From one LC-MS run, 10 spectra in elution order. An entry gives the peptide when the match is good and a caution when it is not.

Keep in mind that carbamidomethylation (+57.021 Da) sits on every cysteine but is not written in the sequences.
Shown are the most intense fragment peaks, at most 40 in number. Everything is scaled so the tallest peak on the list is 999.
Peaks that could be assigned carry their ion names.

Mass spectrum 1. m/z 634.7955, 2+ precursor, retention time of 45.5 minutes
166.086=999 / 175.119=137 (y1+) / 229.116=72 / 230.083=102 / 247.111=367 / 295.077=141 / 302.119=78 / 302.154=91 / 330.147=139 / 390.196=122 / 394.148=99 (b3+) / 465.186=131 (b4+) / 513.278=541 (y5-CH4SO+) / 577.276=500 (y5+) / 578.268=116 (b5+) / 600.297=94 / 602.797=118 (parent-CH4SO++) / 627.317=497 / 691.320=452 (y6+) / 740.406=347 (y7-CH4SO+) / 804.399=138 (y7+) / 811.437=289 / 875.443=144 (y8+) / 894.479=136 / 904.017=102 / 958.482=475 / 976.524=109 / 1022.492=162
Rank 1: VMM[Dioxidation]AINPSAM[Oxidation]R (80%) / VM[Dioxidation]MAINPSAM[Oxidation]R (5%)
The fragments leave the site open.

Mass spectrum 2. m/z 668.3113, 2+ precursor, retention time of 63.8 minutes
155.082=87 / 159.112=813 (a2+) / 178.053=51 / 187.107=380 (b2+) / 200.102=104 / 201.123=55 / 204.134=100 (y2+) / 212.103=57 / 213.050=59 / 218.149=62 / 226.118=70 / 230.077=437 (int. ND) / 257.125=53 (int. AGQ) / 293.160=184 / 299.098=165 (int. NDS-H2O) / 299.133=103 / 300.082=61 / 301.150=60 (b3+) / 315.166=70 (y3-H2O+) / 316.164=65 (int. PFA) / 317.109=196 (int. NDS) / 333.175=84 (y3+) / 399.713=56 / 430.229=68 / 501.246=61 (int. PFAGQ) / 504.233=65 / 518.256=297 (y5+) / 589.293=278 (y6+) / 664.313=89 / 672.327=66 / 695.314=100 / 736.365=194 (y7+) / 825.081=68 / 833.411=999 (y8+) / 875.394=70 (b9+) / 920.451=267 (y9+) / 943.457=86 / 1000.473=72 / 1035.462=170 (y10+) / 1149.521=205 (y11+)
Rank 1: SVNDSPFAGQEGK (99%)
Theoretical neutral mass: 1334.6103 Da
Explained intensity: 76%
Bond coverage: 10 of 12
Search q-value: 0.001

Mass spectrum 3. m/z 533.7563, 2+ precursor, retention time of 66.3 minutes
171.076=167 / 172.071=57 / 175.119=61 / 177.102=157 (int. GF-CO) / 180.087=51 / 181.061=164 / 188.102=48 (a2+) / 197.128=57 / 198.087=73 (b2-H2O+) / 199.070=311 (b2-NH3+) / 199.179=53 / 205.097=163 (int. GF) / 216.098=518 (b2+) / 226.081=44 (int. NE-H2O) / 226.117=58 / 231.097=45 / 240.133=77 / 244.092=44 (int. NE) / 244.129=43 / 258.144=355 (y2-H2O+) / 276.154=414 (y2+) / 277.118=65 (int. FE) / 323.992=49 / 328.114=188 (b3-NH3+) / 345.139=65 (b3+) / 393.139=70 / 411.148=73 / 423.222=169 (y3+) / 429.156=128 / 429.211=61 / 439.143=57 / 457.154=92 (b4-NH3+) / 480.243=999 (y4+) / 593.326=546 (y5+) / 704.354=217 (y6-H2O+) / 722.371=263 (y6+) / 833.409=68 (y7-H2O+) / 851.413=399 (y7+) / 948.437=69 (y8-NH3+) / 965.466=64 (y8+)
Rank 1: TNEEIGFEK (99%)
Theoretical neutral mass: 1065.4979 Da
Explained intensity: 81%
Bond coverage: 7 of 8
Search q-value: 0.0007

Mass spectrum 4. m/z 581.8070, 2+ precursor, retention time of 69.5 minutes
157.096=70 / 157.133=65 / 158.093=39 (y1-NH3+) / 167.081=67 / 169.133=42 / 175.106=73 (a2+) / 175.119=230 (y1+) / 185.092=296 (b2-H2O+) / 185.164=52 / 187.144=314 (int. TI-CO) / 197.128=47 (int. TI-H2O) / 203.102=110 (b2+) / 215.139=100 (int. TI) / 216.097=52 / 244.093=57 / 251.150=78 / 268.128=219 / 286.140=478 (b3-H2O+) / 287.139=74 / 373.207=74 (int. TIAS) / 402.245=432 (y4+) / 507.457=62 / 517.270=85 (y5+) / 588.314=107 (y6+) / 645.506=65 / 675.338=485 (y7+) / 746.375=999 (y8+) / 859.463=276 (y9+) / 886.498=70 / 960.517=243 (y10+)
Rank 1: TTTIASADLGGR (99%)
Theoretical neutral mass: 1161.5990 Da
Explained intensity: 82%
Bond coverage: 8 of 11
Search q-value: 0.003

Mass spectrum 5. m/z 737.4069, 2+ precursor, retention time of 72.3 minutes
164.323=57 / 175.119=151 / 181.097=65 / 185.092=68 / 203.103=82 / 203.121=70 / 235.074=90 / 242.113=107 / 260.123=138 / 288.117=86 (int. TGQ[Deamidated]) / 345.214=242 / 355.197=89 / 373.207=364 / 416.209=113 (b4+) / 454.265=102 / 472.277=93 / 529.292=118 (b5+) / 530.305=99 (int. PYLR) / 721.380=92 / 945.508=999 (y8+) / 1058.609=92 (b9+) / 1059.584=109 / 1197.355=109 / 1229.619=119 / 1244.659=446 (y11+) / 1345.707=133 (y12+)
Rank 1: KTGQ[Deamidated]LPYLRPDGK (75%)

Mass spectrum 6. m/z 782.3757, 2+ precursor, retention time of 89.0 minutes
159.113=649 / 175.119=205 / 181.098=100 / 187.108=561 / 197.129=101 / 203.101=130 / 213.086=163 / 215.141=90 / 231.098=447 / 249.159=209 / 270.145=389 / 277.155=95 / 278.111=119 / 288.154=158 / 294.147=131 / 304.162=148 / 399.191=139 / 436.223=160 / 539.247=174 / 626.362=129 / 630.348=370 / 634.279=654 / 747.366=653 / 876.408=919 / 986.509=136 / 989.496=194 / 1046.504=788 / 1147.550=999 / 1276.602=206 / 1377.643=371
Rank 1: unknown

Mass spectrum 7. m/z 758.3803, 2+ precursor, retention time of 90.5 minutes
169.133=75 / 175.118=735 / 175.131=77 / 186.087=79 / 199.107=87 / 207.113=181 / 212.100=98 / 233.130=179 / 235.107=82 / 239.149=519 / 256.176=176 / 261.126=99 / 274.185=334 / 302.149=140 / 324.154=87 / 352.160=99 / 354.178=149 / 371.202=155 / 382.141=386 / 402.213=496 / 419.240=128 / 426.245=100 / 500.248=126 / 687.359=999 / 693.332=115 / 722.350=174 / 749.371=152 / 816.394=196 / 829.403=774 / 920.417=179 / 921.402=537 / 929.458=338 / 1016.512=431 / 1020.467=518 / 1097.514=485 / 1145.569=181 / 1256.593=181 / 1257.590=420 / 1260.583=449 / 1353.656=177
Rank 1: no confident match

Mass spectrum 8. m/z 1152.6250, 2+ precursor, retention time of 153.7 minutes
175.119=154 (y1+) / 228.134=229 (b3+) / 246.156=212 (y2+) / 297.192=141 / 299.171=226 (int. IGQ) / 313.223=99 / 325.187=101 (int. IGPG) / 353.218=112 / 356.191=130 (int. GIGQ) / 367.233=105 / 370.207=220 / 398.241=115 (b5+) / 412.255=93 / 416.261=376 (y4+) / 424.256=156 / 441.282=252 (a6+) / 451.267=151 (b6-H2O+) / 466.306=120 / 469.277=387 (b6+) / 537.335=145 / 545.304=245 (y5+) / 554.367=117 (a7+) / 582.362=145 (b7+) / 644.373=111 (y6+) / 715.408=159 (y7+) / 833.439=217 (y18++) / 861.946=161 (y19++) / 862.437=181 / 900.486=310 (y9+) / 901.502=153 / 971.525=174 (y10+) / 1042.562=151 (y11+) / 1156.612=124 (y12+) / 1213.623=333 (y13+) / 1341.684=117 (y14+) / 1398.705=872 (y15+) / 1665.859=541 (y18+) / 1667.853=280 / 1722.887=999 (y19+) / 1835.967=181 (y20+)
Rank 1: AVGLGAIGPGIGQGNAAGQAVEGIAR (99%)
Theoretical neutral mass: 2303.2346 Da
Explained intensity: 80%
Bond coverage: 18 of 25
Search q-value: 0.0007

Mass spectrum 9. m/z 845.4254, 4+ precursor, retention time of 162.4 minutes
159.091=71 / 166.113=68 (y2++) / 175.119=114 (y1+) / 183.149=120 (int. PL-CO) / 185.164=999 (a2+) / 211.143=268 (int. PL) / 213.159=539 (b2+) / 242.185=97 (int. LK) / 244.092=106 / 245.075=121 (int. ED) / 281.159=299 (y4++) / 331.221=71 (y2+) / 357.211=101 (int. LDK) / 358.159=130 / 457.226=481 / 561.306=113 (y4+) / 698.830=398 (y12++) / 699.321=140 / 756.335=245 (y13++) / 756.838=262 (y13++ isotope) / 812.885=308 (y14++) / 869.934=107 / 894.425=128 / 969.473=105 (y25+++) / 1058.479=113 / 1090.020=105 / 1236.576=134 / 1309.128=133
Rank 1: VIEQ[Deamidated]LKPLLDKDDMIIDGGNSLYEDTERR as its M+2 isotope (50%) / VIEQLKPLLDKDDMIIDGGNSLYEDTERR as its M+3 isotope (35%)
A deamidated peptide is hard to tell from a heavier isotope of the unmodified one.

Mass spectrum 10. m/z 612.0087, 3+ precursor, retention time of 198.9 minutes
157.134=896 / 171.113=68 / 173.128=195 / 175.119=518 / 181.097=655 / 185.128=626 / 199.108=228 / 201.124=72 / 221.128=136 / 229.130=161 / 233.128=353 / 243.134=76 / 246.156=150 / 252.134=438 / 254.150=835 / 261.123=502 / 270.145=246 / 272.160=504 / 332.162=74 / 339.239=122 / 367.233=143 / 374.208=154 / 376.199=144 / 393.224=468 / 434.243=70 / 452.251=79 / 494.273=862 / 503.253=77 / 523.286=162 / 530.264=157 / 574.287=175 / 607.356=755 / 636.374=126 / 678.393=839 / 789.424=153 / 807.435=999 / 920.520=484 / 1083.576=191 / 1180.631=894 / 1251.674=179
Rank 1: no peptide assigned

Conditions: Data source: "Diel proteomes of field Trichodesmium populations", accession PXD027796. Experimental condition: organism: Trichodesmium; material: colonies of mixed morphology; setting: open ocean surface, subtropical Atlantic; extract: SDS protein extract, tryptic digest. Protease for the digest: trypsin. The peptides were measured on Q Exactive HF.